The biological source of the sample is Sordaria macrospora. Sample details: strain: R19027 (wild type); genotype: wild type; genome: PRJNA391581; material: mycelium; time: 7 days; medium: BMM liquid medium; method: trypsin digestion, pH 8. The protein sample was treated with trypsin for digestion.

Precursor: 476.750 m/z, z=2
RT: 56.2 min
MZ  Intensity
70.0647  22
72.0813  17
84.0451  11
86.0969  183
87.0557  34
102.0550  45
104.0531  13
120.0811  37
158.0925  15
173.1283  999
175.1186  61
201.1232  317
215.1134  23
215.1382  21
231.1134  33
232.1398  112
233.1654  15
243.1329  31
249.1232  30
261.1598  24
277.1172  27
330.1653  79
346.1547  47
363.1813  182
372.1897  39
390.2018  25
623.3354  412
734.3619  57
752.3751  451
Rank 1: SLEFLMGR
Confidence: secure
Other possibilities: none
Theoretical neutral mass: 951.4848 Da | Backbone bonds with an ion: 5 of 7 | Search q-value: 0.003 | Taxon: Sordaria macrospora | Measured neutral mass: 951.485 Da | Termini: one end was not made by the enzyme | Stretches of unproven order: S1-L2, F4-L5
Peak labels: 84.0451 Imm-E-H2O; 86.0969 Imm-L/I; 102.0550 Imm-E; 104.0531 Imm-M; 120.0811 Imm-F; 158.0925 y1-NH3; 173.1283 a2; 175.1186 y1; 201.1232 b2; 215.1134 y2-NH3; 215.1382 int. LE-CO; 232.1398 y2; 233.1654 int. FL-CO; 243.1329 int. LE; 249.1232 int. EF-CO; 261.1598 int. FL; 277.1172 int. EF; 330.1653 b3; 346.1547 y3-NH3; 363.1813 y3; 372.1897 int. LEF-H2O; 390.2018 int. LEF; 623.3354 y5; 734.3619 y6-H2O; 752.3751 y6